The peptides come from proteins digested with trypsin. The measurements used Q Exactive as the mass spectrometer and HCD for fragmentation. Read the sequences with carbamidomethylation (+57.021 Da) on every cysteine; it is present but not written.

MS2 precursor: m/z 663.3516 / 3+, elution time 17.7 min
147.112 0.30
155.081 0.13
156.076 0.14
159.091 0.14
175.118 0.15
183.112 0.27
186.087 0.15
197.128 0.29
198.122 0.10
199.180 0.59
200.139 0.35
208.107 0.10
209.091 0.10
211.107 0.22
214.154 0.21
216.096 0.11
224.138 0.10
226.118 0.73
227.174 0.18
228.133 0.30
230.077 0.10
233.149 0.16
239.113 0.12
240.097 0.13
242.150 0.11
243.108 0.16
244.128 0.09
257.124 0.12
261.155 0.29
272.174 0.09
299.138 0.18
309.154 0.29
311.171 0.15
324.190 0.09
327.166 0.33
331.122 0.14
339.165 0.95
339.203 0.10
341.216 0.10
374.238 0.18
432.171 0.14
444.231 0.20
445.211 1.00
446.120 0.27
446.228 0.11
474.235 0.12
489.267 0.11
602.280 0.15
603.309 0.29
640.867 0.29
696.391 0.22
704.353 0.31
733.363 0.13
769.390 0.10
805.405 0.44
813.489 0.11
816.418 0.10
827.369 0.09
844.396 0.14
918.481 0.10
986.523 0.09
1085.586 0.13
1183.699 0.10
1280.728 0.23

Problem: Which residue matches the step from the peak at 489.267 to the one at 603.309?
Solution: Taking the difference yields 114.042, in agreement with asparagine (N), residue mass 114.043.

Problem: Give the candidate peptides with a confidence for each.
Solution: LLPQTFQGGQITTNDLNK (confident, 99%)

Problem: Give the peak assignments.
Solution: 147.112: y1, 261.155: y2, 374.238: y3, 489.267: y4, 603.309: y5, 704.353: y6, 805.405: y7, 918.481: y8, 227.174: b2, 244.128: y2-NH3, 199.180: a2, 243.108: internal QGG, 309.154: internal PQT-H2O, 327.166: internal PQT, 331.122: internal TND, 339.203: internal LPQ, 432.171: internal TTND, 474.235: internal PQTF

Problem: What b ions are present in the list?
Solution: b2.

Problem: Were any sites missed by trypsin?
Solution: Missed cleavages: none.

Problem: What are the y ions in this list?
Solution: y1, y2, y3, y4, y5, y6, y7 and y8.